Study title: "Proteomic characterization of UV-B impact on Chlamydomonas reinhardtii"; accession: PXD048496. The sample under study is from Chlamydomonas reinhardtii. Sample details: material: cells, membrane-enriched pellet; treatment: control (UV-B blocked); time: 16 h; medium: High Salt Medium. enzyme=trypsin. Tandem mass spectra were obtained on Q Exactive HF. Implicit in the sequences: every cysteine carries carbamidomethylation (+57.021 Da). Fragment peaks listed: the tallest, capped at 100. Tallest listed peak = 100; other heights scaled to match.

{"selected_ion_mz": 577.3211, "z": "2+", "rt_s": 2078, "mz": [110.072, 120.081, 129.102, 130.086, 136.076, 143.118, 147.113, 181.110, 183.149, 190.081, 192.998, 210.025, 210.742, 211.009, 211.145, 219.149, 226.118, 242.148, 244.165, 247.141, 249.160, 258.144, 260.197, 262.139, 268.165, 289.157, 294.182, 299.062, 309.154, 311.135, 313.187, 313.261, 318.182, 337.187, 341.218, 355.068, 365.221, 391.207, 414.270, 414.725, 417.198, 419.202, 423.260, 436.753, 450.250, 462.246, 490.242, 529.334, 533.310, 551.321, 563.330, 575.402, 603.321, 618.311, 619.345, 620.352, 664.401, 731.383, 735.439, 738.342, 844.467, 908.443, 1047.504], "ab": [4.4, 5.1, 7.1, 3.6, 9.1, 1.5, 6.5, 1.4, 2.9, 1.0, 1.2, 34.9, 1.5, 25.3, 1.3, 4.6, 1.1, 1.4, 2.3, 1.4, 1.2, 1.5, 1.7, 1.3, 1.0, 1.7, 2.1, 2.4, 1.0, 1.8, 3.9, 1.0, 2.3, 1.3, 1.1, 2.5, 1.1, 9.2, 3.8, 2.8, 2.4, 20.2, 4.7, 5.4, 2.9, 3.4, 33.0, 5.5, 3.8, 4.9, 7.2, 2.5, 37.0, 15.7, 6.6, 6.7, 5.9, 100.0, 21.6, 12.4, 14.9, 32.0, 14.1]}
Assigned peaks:
110.072 immonium H
129.102 y1-H2O
130.086 y1-NH3
136.076 immonium Y
147.113 y1
242.148 int LQ
313.187 int ALQ
391.207 a4
419.202 b4
423.260 y3
436.753 y7 2+
462.246 a5
490.242 b5
533.310 y4-H2O
551.321 y4
603.321 b6
664.401 y5
731.383 b7
735.439 y6
844.467 b8
ID: [Gln->pyro-Glu]-QVAHALQLYK
Assignment confidence: high
Mods: cyclisation to pyroglutamate on the N-terminus
Elemental formula: C54H84N14O14
Calculated mass: 1152.6291 Da
Precursor error: -1.3 ppm
Backbone bonds with an ion: 7 of 9
From protein: Uncharacterized protein (CHLRE_14g625750v5, A0A2K3CYB4)